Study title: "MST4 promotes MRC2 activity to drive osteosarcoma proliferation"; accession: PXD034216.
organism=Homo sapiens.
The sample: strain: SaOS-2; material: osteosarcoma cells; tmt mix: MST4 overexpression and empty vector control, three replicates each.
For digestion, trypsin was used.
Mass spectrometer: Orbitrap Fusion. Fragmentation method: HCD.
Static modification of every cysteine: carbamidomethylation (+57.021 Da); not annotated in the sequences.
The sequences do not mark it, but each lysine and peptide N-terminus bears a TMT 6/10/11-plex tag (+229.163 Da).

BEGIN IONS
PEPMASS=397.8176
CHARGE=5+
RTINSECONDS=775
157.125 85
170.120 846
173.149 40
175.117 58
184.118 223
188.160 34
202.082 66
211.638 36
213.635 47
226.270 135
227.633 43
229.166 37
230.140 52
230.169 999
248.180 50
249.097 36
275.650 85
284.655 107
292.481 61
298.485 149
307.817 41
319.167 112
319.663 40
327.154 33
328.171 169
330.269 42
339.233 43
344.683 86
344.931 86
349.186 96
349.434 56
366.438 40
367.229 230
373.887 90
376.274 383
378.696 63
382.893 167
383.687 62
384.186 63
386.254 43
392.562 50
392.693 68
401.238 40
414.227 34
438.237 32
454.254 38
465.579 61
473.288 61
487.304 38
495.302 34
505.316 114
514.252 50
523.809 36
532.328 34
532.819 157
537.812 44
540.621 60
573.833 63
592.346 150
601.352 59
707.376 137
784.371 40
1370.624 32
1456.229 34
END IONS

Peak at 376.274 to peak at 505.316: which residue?
The two peaks differ by 129.042; this matches glutamate (E), residue mass 129.043.

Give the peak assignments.
b1++ 184.118 | b2++ 227.633 | tag ion 230.169 | b3-H2O++ 275.650 | b3++ 284.655 | b6+++ 307.817 | b4-H2O++ 319.167 | b4-NH3++ 319.663 | b4++ 328.171 | a1+ 339.233 | b1+ 367.229 | y1+ 376.274 | b5-H2O++ 383.687 | b5-NH3++ 384.186 | b5++ 392.693 | y6+++ 401.238 | b2+ 454.254 | y2-H2O+ 487.304 | y2+ 505.316 | y5-H2O++ 523.809 | y5++ 532.819 | y3+ 592.346 | y6++ 601.352 | y4+ 707.376 | b5+ 784.371

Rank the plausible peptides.
HSNSEHKDSEK
Est. probability: 0.99

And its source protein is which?
DNA topoisomerase 1 (TOP1, P11387), residues 49 to 59.

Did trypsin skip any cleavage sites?
Cleavage did not occur after K7; the total is 1.